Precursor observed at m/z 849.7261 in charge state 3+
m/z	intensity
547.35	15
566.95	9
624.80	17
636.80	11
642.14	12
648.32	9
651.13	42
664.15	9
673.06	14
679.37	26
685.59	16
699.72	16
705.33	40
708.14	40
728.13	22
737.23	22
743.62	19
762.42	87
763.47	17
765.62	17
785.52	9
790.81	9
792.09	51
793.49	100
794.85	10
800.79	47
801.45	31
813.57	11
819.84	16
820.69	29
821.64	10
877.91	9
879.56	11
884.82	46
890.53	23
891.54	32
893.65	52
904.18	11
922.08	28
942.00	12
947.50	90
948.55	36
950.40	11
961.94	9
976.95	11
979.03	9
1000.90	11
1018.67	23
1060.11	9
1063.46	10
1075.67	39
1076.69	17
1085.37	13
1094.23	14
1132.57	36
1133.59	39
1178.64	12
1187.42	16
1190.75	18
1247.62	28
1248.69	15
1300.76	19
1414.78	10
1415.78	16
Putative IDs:
1) RLC[+57.0215]FQDAGGGAGGPAGGAGGAGGTWWR 99%
Mods: carbamidomethylation on C3; Formula: C109H159N37O33S; Calculated monoisotopic mass: 2546.1622 Da; Mass error: -2.2 ppm; Explained intensity: 59%; Bonds covered: 16 of 26; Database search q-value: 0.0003; Precursor neutral mass: 2546.156 Da; Residues whose order the peaks leave open: R1-A7, G20-A21, W26-R27
Fragment assignments:
y3	547.35
y12 2+	566.95
y4	648.32
y14 2+	651.13
b14 2+	673.06
y15 2+	679.37
y5	705.33
y16 2+	708.14
b16 2+	737.23
y17 2+	743.62
y6	762.42
y6 isotope	763.47
b17 2+	765.62
y19 2+ or b18 2+	800.79
y8	890.53
b7	891.54
b21 2+	893.65
y22 2+ or b22 2+	922.08
y9	947.50
y10	1018.67
y11	1075.67
y11 isotope	1076.69
b25 2+	1094.23
y12	1132.57
b11	1133.59
b12	1190.75
b13	1247.62
b13 isotope	1248.69
y14	1300.76
y16	1414.78
b15	1415.78

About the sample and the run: Species listed for the study: Mus musculus and Rattus norvegicus. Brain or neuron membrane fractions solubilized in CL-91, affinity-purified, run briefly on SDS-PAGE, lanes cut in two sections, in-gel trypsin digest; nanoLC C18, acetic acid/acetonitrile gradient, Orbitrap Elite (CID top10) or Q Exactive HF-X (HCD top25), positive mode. The sample: material: brain membrane fraction; treatment: affinity purification with anti-TAFA2; method: Orbitrap Elite, CID top10. Digestion: trypsin. The experiment used CID for fragmentation. Fragment masses are of low resolution, good to about 0.5 m/z.